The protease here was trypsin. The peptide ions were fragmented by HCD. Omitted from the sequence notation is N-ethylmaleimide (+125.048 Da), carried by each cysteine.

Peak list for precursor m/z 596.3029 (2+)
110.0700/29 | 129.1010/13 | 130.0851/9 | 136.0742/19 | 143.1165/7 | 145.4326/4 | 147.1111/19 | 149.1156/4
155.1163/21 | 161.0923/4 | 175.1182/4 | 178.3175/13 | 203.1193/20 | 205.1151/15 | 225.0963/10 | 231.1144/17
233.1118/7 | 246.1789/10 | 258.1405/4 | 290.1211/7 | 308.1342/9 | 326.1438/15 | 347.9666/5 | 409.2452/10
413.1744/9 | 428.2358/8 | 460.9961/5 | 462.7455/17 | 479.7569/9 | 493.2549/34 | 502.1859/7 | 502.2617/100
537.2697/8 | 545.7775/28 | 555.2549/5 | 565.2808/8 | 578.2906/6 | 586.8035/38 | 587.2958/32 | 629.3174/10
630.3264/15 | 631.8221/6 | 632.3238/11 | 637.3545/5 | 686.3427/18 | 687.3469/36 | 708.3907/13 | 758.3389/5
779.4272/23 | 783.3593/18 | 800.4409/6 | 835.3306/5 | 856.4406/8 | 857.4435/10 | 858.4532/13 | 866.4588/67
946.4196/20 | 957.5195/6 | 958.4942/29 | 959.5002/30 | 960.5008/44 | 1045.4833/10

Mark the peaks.
y1 +K at 147.1111, y2 +V at 246.1789, y3 +Y at 409.2452, y5 +VE at 637.3545, y6 +A at 708.3907, y7 +A at 779.4272, y8 +S at 866.4588, y9²⁺ +H at 502.2617, y10²⁺ +S at 545.7775, b3 +TSH at 326.1438, b4 +S at 413.1744, b6 +AA at 555.2549, b8 +VE at 783.3593, b9 +Y at 946.4196, b10 +V at 1045.4833, y1-H2O at 129.1010, y1-NH3 at 130.0851, y9-H2O²⁺ at 493.2549, y10-NH3²⁺ at 537.2697, b3-H2O at 308.1342, a2 at 161.0923, precursor-H2O²⁺ at 587.2958, int SH at 225.0963, H immonium at 110.0700, Y immonium at 136.0742

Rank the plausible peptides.
TSHSAAVEYVK - near certain

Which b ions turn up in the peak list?
b3, b4, b6, b8, b9 and b10.